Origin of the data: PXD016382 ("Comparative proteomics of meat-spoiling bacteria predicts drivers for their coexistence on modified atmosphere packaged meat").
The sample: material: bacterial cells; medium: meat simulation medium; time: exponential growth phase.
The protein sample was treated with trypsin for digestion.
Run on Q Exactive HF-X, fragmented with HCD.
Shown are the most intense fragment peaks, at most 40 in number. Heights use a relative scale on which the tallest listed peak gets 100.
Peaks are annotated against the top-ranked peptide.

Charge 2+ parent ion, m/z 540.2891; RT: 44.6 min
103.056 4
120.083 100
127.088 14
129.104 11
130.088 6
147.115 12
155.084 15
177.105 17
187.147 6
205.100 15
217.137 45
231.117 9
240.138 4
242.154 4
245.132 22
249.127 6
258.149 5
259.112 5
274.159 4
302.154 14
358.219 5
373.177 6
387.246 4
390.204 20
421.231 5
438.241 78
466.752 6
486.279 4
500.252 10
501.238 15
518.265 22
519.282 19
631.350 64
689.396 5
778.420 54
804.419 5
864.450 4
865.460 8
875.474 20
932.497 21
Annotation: 147.115 = y1 +K | 390.204 = y3 +NE | 518.265 = y4 +Q | 631.350 = y5 +L | 778.420 = y6 +F | 875.474 = y7 +P | 438.241 = y7(2+) | 932.497 = y8 +G | 466.752 = y8(2+) | 205.100 = b2 +FG | 302.154 = b3 +P | 804.419 = b7 | 129.104 = y1-H2O | 130.088 = y1-NH3 | 258.149 = y2-H2O | 373.177 = y3-NH3 | 500.252 = y4-H2O | 501.238 = y4-NH3 | 177.105 = a2 | 274.159 = a3 | 127.088 = int(GP-CO) | 155.084 = int(GP) | 217.137 = int(PF-CO) | 242.154 = int(LQ) | 245.132 = int(PF) | 358.219 = int(PFL) | 486.279 = int(PFLQ) | 120.083 = imm. F
Best hit: FGPFLQNEK - near certain
Modified residues: none
Theoretical neutral mass: 1078.5447 Da
Mass error: +17.5 ppm
Bond coverage: 8 of 8
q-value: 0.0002
Species: Brochothrix thermosphacta